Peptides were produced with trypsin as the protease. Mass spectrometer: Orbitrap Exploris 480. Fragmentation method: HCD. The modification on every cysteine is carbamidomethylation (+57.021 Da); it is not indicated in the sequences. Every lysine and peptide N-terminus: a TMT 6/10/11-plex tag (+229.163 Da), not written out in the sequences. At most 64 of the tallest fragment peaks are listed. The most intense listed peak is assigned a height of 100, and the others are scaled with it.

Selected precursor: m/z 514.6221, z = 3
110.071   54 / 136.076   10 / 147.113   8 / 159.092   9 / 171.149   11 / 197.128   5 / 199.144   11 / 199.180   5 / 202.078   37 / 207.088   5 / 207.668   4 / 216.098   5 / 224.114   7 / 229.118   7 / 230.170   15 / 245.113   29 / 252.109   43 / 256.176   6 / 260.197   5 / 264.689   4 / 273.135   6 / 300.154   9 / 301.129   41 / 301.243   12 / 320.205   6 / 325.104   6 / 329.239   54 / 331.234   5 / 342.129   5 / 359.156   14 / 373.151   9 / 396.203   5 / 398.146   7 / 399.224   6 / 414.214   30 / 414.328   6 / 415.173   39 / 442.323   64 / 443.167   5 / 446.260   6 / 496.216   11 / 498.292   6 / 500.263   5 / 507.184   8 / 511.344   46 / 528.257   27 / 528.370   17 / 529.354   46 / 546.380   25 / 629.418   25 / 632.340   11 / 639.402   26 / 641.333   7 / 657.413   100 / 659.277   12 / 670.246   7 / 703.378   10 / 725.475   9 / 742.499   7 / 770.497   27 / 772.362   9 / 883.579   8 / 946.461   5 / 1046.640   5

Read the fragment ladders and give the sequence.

For precursor m/z 514.6221 and charge 3+: neutral mass 1540.844 Da.

y fragments, read from the C-terminus, starting with one water and one proton (19.018):
y2 245.113: +226.095 = a gap consistent with E + P
y3 359.156: +114.043 = N
y4 496.216: +137.060 = H
y5 659.277: +163.061 = Y
y6 772.362: +113.085 = L/I
What is left from the last y ion to MH+: 769.49 = unidentified residues

Beginning at a proton (1.007), read the b ions from the N-terminus:
b1 329.239: +328.232 = V with the terminal +229.16
b2 442.323: +113.084 = L/I
b3 529.354: +87.031 = S
b4 657.413: +128.059 = Q
b5 770.497: +113.084 = L/I
b6 883.579: +113.082 = L/I
b7 1046.640: +163.061 = Y

The steps fix VLSQLLYHN[226.095], where a mass stands for residues that they leave open. I and L are not distinguished.

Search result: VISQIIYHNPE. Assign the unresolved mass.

Gap 226.095 -> PE (226.095)
The whole peptide comes to 1540.845 Da, against 1540.844 measured.

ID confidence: confident
Fragment ions: 110.071 (immonium H) | 136.076 (immonium Y) | 216.098 (SQ internal) | 224.114 (HN-CO internal) | 230.170 (cleaved tag) | 245.113 (y2) | 252.109 (HN internal) | 273.135 (YH-CO internal) | 301.129 (YH internal) | 301.243 (a1) | 329.239 (b1) | 342.129 (y3-NH3) | 359.156 (y3) | 414.214 (IYH internal) | 414.328 (a2) | 415.173 (YHN internal) | 442.323 (b2) | 496.216 (y4) | 511.344 (b3-H2O) | 528.257 (IYHN internal) | 529.354 (b3) | 629.418 (a4) | 639.402 (b4-H2O) | 657.413 (b4) | 659.277 (y5) | 742.499 (a5) | 770.497 (b5) | 772.362 (y6) | 883.579 (b6) | 1046.640 (b7)